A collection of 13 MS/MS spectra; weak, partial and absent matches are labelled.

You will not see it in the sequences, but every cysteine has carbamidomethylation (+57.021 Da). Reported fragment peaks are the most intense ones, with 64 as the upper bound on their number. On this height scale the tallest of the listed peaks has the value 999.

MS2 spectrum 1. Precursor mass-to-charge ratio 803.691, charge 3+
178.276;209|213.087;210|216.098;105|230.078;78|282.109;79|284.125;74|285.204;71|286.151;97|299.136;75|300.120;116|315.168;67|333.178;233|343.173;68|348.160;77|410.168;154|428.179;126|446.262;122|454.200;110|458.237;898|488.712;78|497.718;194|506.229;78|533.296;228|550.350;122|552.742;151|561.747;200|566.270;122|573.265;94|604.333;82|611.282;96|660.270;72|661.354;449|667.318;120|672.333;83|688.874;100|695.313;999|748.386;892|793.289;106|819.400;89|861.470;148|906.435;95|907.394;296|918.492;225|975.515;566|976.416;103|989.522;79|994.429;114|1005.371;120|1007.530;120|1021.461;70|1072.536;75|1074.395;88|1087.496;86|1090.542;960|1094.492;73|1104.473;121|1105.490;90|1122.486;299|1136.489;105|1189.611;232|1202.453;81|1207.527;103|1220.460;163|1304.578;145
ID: REGPGS[Phospho]EPDSQVDGGLSGASLGEK (prob. 99%)
Cleavages seen: 15 of 23
Measured neutral mass: 2408.051 Da
Stretches of unproven order: R1-E2, P4-E7, P8-D9, S10-Q11, G22-K24
Annotation: 333.18 y3 +GEK, 446.26 y4 +L, 533.30 y5 +S, 604.33 y6 +A, 661.35 y7 +G, 748.39 y8 +S, 861.47 y9 +L, 918.49 y10 +G, 975.52 y11 +G, 1090.54 y12 +D, 1189.61 y13 +V, 286.15 b2 +RE, 343.17 b3 +G, 793.29 b7, 1005.37 b9 +PD, 1220.46 b11 +SQ, 660.27 b12 2+ +V, 315.17 y3-H2O, 1072.54 y12-H2O, 976.42 y20-H2O 2+, 566.27 b6-H3PO4, 695.31 b7-H3PO4, 348.16 b7-H3PO4 2+, 907.39 b9-H3PO4, 454.20 b9-H3PO4 2+, 994.43 b10-H3PO4, 1074.40 b10-H2O, 497.72 b10-H3PO4 2+, 1122.49 b11-H3PO4, 1202.45 b11-H2O, 561.75 b11-H3PO4 2+, 611.28 b12-H3PO4 2+, 213.09 internal PD, 216.10 internal SQ, 230.08 internal DGG, 282.11 internal PDS-H2O, 284.13 internal EGP, 300.12 internal PDS, 428.18 internal PDSQ

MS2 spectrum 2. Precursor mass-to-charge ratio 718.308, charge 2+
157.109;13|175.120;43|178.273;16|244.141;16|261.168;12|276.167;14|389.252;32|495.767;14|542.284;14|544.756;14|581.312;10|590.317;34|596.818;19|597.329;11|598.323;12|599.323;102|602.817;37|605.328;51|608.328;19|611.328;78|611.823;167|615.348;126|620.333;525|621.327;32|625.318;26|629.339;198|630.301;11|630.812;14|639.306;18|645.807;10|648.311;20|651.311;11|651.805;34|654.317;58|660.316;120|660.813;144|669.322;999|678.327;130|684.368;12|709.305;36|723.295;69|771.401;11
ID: RSS[Phospho]RSS[Phospho]PELTR (prob. 65%); RS[Phospho]SRSS[Phospho]PELTR (prob. 15%); RSSRS[Phospho]S[Phospho]PELTR (prob. 5%)
Measured neutral mass: 1434.601 Da
Annotation (top candidate): 175.12 y1 +R, 276.17 y2 +T, 389.25 y3 +L, 615.35 y5 +PE, 244.14 b2 +RS, 157.11 y1-H2O, 598.32 y5-NH3, 684.37 y6-H3PO4, 771.40 y7-H3PO4, 723.30 b6-H3PO4, 669.32 prec-H3PO4 2+, 709.31 prec-H2O 2+

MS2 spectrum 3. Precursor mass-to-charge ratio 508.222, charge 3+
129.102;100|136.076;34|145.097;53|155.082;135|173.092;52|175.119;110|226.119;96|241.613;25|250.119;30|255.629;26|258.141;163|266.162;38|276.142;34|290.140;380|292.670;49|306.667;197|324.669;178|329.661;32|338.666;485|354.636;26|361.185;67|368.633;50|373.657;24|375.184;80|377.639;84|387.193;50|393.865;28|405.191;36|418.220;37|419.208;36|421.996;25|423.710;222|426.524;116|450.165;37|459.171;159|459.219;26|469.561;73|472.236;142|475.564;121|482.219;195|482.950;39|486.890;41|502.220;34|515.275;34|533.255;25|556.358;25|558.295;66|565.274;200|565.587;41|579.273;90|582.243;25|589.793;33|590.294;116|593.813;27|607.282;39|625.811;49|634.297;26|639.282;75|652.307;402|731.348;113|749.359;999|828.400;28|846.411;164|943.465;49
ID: not identified
Measured neutral mass: 1521.644 Da

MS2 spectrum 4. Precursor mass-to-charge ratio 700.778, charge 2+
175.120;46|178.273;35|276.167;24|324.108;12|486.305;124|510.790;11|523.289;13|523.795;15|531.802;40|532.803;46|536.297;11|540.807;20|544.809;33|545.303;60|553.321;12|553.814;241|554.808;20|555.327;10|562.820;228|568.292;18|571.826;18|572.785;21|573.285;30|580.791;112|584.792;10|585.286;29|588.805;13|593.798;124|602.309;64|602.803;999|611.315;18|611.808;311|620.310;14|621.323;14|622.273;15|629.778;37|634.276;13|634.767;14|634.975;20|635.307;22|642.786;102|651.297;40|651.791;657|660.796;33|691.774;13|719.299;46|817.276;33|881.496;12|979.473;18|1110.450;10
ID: S[Phospho]RS[Phospho]RTS[Phospho]PITR (prob. 70%); S[Phospho]RSRT[Phospho]S[Phospho]PITR (prob. 25%)
Measured neutral mass: 1399.541 Da
Annotation (top candidate): 175.12 y1 +R, 276.17 y2 +T, 486.31 y4 +PI, 324.11 b2 +S[Phospho]R, 555.33 y5-H3PO4, 635.31 y5-H2O, 979.47 y8-H3PO4, 568.29 y9-H3PO4 2+, 817.28 b6-H3PO4, 651.79 prec-H3PO4 2+, 691.77 prec-H2O 2+

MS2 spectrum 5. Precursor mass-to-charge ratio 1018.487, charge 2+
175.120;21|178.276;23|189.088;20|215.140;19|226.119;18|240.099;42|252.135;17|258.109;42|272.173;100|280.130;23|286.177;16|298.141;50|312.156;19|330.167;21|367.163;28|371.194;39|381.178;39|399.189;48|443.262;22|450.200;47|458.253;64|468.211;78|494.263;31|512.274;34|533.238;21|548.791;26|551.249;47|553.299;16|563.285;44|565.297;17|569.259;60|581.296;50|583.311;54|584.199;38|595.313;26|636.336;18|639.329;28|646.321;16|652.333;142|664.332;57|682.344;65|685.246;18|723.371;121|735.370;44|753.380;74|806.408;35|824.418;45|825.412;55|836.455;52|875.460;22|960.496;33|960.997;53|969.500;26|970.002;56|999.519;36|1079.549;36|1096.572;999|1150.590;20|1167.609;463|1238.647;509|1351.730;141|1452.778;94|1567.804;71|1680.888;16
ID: TSS[Phospho]LDTLAAPYLAGHWPR (prob. 95%)
Cleavages seen: 16 of 17
Measured neutral mass: 2034.959 Da
Stretches of unproven order: T1-S2
Annotation: 175.12 y1 +R, 272.17 y2 +P, 458.25 y3 +W, 595.31 y4 +H, 652.33 y5 +G, 723.37 y6 +A, 836.46 y7 +L, 999.52 y8 +Y, 1096.57 y9 +P, 548.79 y9 2+, 1167.61 y10 +A, 1238.65 y11 +A, 1351.73 y12 +L, 1452.78 y13 +T, 1567.80 y14 +D, 1680.89 y15 +L, 189.09 b2 +TS, 584.20 b5 +S[Phospho]LD, 685.25 b6 +T, 1079.55 y9-NH3, 1150.59 y10-NH3, 875.46 y16-H3PO4 2+, 258.11 b3-H3PO4, 371.19 b4-H3PO4, 969.50 prec-H3PO4 2+, 215.14 internal TL, 286.18 internal TLA, 312.16 internal LDT-H2O, 330.17 internal LDT, 639.33 internal PYLAGH, 970.00 prec-H3PO4 2+ isotope

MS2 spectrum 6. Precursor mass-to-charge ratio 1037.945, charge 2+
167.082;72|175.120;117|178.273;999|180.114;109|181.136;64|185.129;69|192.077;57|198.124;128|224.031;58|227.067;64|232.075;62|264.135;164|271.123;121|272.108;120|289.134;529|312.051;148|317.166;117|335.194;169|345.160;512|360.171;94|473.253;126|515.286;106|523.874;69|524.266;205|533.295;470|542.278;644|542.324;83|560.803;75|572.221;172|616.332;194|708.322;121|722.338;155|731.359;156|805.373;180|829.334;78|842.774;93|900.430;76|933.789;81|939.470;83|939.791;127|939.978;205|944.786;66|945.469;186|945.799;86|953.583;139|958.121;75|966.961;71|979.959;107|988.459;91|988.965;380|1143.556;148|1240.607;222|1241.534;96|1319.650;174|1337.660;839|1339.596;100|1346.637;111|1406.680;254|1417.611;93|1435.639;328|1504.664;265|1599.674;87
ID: IACKS[Phospho]PPPESVDT[Phospho]PTSTK (prob. 98%)
Cleavages seen: 8 of 17
Measured neutral mass: 2073.875 Da
Stretches of unproven order: I1-A2, P8-V11, D12-T13, P14-T15, S16-K18
Annotation: 335.19 y3 +STK, 533.30 y5 +PT, 829.33 y7 +DT[Phospho], 1241.53 y11, 1435.64 y13 +PP, 185.13 b2 +IA, 345.16 b3 +C, 473.25 b4 +K, 515.29 y5-H2O, 616.33 y6-H3PO4, 731.36 y7-H3PO4, 1143.56 y11-H3PO4, 1240.61 y12-H3PO4, 1337.66 y13-H3PO4, 1504.66 y14-H3PO4, 542.28 b5-H3PO4, 317.17 a3, 988.97 prec-H3PO4 2+, 232.08 internal AC, 289.13 internal CK, 360.17 internal ACK

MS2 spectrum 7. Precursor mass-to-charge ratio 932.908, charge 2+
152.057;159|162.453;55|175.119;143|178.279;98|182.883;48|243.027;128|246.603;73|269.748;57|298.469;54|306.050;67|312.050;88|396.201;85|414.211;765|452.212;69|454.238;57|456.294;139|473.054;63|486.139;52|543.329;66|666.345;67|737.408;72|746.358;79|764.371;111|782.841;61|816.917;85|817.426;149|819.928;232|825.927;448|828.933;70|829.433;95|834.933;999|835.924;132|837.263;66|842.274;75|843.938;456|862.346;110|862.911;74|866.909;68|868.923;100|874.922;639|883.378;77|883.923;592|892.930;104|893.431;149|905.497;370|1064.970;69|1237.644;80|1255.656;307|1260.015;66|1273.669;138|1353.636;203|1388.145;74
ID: no confident match
Measured neutral mass: 1863.801 Da

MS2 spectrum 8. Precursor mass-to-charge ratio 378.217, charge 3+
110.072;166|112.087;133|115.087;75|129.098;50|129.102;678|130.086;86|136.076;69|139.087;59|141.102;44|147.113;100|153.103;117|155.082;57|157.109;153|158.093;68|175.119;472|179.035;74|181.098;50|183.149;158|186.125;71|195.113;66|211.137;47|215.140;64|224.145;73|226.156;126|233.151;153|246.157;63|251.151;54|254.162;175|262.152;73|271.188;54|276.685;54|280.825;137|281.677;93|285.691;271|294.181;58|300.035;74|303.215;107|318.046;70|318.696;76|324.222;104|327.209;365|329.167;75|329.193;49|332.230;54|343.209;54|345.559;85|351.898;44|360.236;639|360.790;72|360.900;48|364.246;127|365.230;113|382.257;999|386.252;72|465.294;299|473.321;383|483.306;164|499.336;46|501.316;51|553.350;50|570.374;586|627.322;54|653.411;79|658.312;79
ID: RPKT[Phospho]PLGKR (prob. 99%)
Cleavages seen: 7 of 8
Measured neutral mass: 1131.629 Da
Stretches of unproven order: R1-P2
Annotation: 175.12 y1 +R, 303.22 y2 +K, 360.24 y3 +G, 473.32 y4 +L, 570.37 y5 +P, 285.69 y5 2+, 254.16 b2 +RP, 382.26 b3 +K, 157.11 y1-H2O, 158.09 y1-NH3, 343.21 y3-NH3, 553.35 y5-NH3, 653.41 y6-H3PO4, 327.21 y6-H3PO4 2+, 364.25 b3-H2O, 365.23 b3-NH3, 465.29 b4-H3PO4, 233.15 b4-H3PO4 2+, 281.68 b5-H3PO4 2+, 345.56 prec-H3PO4 3+, 186.13 internal GK, 226.16 internal PK, 112.09 immonium R-NH3

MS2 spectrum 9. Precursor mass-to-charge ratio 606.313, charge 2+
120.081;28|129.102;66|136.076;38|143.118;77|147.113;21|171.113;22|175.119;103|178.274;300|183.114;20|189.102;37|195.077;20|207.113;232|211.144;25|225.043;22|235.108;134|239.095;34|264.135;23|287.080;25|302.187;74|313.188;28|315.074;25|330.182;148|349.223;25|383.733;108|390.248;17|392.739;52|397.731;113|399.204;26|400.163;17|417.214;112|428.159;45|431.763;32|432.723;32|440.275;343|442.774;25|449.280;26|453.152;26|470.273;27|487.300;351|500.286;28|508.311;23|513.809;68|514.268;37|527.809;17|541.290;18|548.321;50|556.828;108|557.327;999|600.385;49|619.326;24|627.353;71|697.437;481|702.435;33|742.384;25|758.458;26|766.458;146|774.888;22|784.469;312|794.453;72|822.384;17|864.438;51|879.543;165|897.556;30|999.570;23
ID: SFIS[Phospho]PIPSKR (prob. 98%)
Cleavages seen: 7 of 9
Measured neutral mass: 1210.611 Da
Stretches of unproven order: S1-F2, S8-K9
Annotation: 175.12 y1 +R, 390.25 y3 +SK, 487.30 y4 +P, 600.39 y5 +I, 697.44 y6 +P, 349.22 y6 2+, 864.44 y7 +S[Phospho], 432.72 y7 2+, 235.11 b2 +SF, 822.38 b7, 470.27 y4-NH3, 766.46 y7-H3PO4, 383.73 y7-H3PO4 2+, 879.54 y8-H3PO4, 440.28 y8-H3PO4 2+, 513.81 y9-H3PO4 2+, 330.18 b3-H2O, 417.21 b4-H3PO4, 514.27 b5-H3PO4, 627.35 b6-H3PO4, 207.11 a2, 557.33 prec-H3PO4 2+, 211.14 internal PI, 313.19 internal PSK, 428.16 internal FIS[Phospho], 120.08 immonium F

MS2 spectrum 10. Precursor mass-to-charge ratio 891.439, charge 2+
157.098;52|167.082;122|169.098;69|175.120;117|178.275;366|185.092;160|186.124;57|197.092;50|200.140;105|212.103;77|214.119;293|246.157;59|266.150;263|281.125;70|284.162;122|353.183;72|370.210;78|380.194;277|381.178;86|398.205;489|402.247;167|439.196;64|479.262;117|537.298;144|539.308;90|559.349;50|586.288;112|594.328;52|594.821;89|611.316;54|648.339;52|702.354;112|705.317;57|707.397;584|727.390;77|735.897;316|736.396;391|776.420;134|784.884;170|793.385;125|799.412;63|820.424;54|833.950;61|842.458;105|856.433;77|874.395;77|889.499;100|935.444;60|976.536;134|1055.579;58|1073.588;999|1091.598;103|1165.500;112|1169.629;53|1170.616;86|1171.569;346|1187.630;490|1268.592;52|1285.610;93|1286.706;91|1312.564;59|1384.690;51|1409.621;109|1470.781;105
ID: VNPSVNPSIS[Phospho]PAHGVAR (prob. 99%)
Cleavages seen: 10 of 16
Measured neutral mass: 1780.863 Da
Stretches of unproven order: V1-N2, P3-S4, P7-I9, P11-A12, G14-V15
Annotation: 175.12 y1 +R, 246.16 y2 +A, 402.25 y4 +GV, 539.31 y5 +H, 707.40 y7 +PA, 874.40 y8 +S[Phospho], 1171.57 y11 +PSI, 586.29 y11 2+, 1285.61 y12 +N, 1384.69 y13 +V, 784.88 y15 2+ +PS, 214.12 b2 +VN, 398.21 b4 +PS, 611.32 b6 +VN, 776.42 y8-H3PO4, 889.50 y9-H3PO4, 976.54 y10-H3PO4, 1073.59 y11-H3PO4, 537.30 y11-H3PO4 2+, 1187.63 y12-H3PO4, 1268.59 y12-NH3, 1286.71 y13-H3PO4, 1470.78 y15-H3PO4, 735.90 y15-H3PO4 2+, 197.09 b2-NH3, 380.19 b4-H2O, 381.18 b4-NH3, 479.26 b5-H2O, 186.12 a2, 370.21 a4, 842.46 prec-H3PO4 2+, 157.10 internal GV, 167.08 internal PS-H2O, 169.10 internal PA, 185.09 internal PS, 212.10 internal NP, 266.15 internal PSV-H2O, 284.16 internal PSV, 736.40 y15-H3PO4 2+ isotope

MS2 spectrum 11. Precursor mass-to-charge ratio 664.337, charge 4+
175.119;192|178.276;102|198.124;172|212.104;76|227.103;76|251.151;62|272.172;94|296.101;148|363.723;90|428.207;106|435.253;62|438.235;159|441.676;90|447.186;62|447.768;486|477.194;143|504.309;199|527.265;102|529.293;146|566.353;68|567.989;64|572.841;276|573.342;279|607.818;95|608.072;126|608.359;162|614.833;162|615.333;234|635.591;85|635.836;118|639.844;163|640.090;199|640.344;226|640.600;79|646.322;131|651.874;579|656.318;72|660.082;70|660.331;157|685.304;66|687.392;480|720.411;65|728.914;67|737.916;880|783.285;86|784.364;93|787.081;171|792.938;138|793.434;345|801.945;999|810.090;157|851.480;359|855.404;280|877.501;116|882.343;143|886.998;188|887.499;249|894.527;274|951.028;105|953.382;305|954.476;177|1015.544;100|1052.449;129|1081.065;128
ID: KS[Phospho]PTMEQAVQTASAHLPAPAAVGRR (prob. 98%)
Cleavages seen: 16 of 24
Measured neutral mass: 2653.319 Da
Stretches of unproven order: K1-S2, P3-T4, P17-A18, P19-R24
Annotation: 175.12 y1 +R, 363.72 y7 2+, 894.53 y9 +PA, 447.77 y9 2+, 504.31 y10 2+ +L, 572.84 y11 2+ +H, 608.36 y12 2+ +A, 651.87 y13 2+ +S, 687.39 y14 2+ +A, 737.92 y15 2+ +T, 801.95 y16 2+ +Q, 851.48 y17 2+ +V, 567.99 y17 3+, 887.00 y18 2+ +A, 951.03 y19 2+ +Q, 1015.54 y20 2+ +E, 1081.07 y21 2+ +M, 787.08 y23 3+ +PT, 296.10 b2 +KS[Phospho], 882.34 b7, 441.68 b7 2+, 953.38 b8 +A, 477.19 b8 2+, 1052.45 b9 +V, 877.50 y9-NH3, 728.91 y15-H2O 2+, 792.94 y16-H2O 2+, 793.43 y16-NH3 2+, 198.12 b2-H3PO4, 527.27 b5-H3PO4, 784.36 b7-H3PO4, 855.40 b8-H3PO4, 428.21 b8-H3PO4 2+, 954.48 b9-H3PO4, 639.84 prec-H3PO4 4+, 660.08 prec-NH3 4+, 251.15 internal HL, 573.34 y11 2+ isotope, 640.09 prec-H3PO4 4+ isotope, 640.34 prec-H3PO4 4+ 2nd isotope, 640.60 prec-H3PO4 4+ 3rd isotope, 660.33 prec-NH3 4+ isotope, 887.50 y18 2+ isotope

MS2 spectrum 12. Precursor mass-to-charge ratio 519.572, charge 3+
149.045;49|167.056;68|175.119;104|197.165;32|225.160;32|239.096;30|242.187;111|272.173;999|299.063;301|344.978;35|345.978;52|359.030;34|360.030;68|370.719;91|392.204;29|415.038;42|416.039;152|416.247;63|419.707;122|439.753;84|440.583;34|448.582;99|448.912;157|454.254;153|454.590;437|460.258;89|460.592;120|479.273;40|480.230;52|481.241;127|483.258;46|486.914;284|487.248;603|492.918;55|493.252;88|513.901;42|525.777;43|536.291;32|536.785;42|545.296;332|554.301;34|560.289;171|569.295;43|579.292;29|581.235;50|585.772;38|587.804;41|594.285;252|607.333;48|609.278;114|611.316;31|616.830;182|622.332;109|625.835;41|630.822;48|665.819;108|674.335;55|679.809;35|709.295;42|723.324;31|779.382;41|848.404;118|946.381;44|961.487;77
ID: KLS[Phospho]GDQPAART[Phospho]PR (prob. 98%)
Cleavages seen: 5 of 12
Measured neutral mass: 1555.694 Da
Stretches of unproven order: K1-L2, S3-D5, P7-T11
Annotation: 175.12 y1 +R, 272.17 y2 +P, 242.19 b2 +KL, 581.24 b5 +S[Phospho]GD, 709.30 b6 +Q, 439.75 y8-H3PO4 2+, 480.23 y8-NH3 2+, 525.78 y10-H3PO4 2+, 665.82 y12-H3PO4 2+, 225.16 b2-NH3, 483.26 b5-H3PO4, 611.32 b6-H3PO4, 594.29 b11-H3PO4 2+, 486.91 prec-H3PO4 3+, 513.90 prec-NH3 3+

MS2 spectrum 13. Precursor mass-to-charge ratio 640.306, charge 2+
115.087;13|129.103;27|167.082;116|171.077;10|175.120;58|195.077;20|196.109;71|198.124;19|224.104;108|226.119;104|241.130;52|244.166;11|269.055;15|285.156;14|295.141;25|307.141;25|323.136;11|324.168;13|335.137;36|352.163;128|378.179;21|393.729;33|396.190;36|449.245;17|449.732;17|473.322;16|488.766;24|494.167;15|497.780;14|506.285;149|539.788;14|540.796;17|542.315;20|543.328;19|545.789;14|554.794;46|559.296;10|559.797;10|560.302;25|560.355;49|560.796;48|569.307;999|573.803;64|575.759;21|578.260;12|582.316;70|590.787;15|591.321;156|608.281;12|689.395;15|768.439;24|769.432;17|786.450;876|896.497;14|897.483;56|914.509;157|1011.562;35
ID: TS[Phospho]PQPESGIKR (prob. 95%)
Cleavages seen: 7 of 10
Measured neutral mass: 1278.597 Da
Stretches of unproven order: T1-S2, G8-K10
Annotation: 175.12 y1 +R, 473.32 y4 +GIK, 560.36 y5 +S, 689.40 y6 +E, 786.45 y7 +P, 393.73 y7 2+, 914.51 y8 +Q, 1011.56 y9 +P, 506.29 y9 2+, 269.06 b2 +TS[Phospho], 494.17 b4 +PQ, 543.33 y5-NH3, 768.44 y7-H2O, 896.50 y8-H2O, 897.48 y8-NH3, 449.25 y8-NH3 2+, 540.80 y10-H3PO4 2+, 171.08 b2-H3PO4, 396.19 b4-H3PO4, 591.32 prec-H3PO4 2+, 198.12 internal PQ-CO, 226.12 internal PQ, 769.43 y7-H2O isotope

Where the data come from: The study covers Saccharomyces cerevisiae and Homo sapiens. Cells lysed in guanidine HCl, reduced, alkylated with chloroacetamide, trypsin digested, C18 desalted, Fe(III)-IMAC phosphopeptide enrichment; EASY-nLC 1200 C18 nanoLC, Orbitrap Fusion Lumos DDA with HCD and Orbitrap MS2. Instrument used: Orbitrap Fusion Lumos.